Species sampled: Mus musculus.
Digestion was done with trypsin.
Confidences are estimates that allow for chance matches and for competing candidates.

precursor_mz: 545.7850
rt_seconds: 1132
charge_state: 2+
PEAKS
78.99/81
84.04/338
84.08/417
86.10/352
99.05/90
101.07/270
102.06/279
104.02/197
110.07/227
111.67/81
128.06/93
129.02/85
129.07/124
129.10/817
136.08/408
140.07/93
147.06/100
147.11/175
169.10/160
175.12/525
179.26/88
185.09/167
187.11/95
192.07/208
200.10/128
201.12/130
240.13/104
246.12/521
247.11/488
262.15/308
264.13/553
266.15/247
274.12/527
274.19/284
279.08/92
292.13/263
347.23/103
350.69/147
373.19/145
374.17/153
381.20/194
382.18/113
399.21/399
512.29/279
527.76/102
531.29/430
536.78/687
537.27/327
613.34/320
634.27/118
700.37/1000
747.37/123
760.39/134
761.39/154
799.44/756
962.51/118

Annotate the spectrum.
{"175.12": "y1", "262.15": "y2", "399.21": "y3", "512.29": "y4", "613.34": "y5", "700.37": "y6", "350.69": "y6²⁺", "799.44": "y7", "962.51": "y8", "292.13": "b2", "381.20": "y3-H2O", "382.18": "y3-NH3", "274.12": "b2-H2O", "373.19": "b3-H2O", "374.17": "b3-NH3", "101.07": "a1", "264.13": "a2", "536.78": "parent-H2O²⁺", "537.27": "parent-NH3²⁺", "169.10": "int VS-H2O", "187.11": "int VS", "84.04": "Imm-Q-NH3", "86.10": "Imm-L/I", "110.07": "Imm-H", "136.08": "Imm-Y"}

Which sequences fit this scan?
1. QYVSTIHSR (99%)

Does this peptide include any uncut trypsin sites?
There are none.

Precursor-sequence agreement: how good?
theoretical_mz=545.7856; error=-1.2 ppm.